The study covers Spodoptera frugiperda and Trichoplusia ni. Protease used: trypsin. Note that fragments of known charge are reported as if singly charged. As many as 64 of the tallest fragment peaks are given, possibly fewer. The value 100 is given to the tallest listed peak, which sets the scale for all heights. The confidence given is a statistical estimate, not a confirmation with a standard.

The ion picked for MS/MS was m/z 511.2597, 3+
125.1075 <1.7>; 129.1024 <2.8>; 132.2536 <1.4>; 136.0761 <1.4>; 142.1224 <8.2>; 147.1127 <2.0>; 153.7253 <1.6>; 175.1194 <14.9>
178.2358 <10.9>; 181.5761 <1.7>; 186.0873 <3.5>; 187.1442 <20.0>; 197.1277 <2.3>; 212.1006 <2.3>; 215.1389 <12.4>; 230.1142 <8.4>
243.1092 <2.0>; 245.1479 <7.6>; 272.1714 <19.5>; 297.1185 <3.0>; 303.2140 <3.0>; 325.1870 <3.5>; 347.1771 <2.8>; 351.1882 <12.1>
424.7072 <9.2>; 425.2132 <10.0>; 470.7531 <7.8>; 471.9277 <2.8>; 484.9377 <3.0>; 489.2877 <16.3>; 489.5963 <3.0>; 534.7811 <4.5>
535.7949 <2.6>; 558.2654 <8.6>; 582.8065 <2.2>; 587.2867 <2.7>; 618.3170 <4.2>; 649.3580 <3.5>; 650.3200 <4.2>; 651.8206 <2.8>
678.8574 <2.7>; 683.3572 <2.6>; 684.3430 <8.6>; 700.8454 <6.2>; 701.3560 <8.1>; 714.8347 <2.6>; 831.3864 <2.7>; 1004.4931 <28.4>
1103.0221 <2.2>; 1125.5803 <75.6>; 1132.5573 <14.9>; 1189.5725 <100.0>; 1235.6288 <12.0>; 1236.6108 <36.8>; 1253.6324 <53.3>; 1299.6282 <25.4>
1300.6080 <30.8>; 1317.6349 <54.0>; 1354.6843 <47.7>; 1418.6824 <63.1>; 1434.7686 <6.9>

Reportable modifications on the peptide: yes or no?
Yes. To report: oxidation on M8.

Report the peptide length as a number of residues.
14 residues in total.

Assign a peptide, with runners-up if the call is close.
* ITQGQGVM[Oxidation]PDGTRR: 99%

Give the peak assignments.
175.1194: y1
489.2877: y4
245.1479: y4(2+)
351.1882: y6(2+)
424.7072: y7(2+)
1004.4931: y9
1132.5573: y10
1189.5725: y11
1317.6349: y12
1418.6824: y13
215.1389: b2
587.2867: y5-17
683.3572: y6-18
684.3430: y6-17
558.2654: y10-17(2+)
1125.5803: y11-64
1253.6324: y12-64
1299.6282: y12-18
1300.6080: y12-17
650.3200: y12-18(2+)
1354.6843: y13-64
700.8454: y13-18(2+)
197.1277: b2-18
325.1870: b3-18
187.1442: a2
186.0873: QG internal
212.1006: TQ-18 internal
230.1142: TQ internal
243.1092: GQG internal
425.2132: y7(2+) M+1